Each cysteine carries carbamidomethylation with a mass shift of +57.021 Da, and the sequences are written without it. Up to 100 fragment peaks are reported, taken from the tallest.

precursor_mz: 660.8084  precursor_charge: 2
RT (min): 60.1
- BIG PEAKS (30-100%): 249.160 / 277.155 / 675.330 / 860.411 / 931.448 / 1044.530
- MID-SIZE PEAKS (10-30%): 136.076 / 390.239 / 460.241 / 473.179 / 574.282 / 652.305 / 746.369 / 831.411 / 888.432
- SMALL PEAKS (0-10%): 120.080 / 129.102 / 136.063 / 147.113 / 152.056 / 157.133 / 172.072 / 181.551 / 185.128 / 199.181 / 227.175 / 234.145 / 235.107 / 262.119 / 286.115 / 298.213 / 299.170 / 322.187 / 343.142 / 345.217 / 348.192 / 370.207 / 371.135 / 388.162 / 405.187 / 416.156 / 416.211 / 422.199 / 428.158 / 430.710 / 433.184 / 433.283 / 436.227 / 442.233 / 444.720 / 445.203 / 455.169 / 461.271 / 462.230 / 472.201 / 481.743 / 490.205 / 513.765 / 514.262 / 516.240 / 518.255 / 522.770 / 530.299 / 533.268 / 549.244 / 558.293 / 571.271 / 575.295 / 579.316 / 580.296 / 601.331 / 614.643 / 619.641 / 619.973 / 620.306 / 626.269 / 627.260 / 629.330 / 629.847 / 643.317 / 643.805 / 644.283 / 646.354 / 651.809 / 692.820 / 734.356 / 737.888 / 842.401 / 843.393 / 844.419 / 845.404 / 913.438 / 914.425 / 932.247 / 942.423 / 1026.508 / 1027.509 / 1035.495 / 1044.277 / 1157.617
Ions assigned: 322.187 y2+ +FR, 436.227 y3+ +N, 734.356 y7+, 831.411 y8+ +P, 416.211 y8++, 888.432 y9+ +G, 444.720 y9++, 1035.495 y10+ +F, 518.255 y10++, 172.072 b3+ +GGG, 286.115 b4+ +N, 433.184 b5+ +F, 490.205 b6+ +G, 644.283 b8+ +PG, 416.156 b5-NH3+, 472.201 b6-H2O+, 473.179 b6-NH3+, 626.269 b8-H2O+, 627.260 b8-NH3+, 405.187 a5+, 651.809 prec-H2O++, 120.080 Imm-F
Sequence: GGGNFGPGPGSNFR
Match confidence: 99%
Monoisotopic mass: 1319.6007 Da; Precursor mass error: +1.2 ppm; Explained intensity: 17%; Source protein: Heterogeneous nuclear ribonucleoproteins A2/B1 (Hnrnpa2b1, O88569); Location: 215-228; Order not shown by the fragments: P9-S11, F13-R14

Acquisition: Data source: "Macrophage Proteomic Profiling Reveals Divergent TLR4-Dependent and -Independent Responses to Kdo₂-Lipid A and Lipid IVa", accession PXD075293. Sample from Mus musculus. Sample conditions: strain: immortalized bone-marrow-derived macrophages (iBMDM); material: cells; genotype: wild type; treatment: Pam3CSK4 priming then transfected Kdo2-lipid A (double stimulation); time: 6 h priming then 24 h transfection. The proteins had been digested by trypsin. Instrument used: LTQ Orbitrap Elite. Fragmentation used: HCD.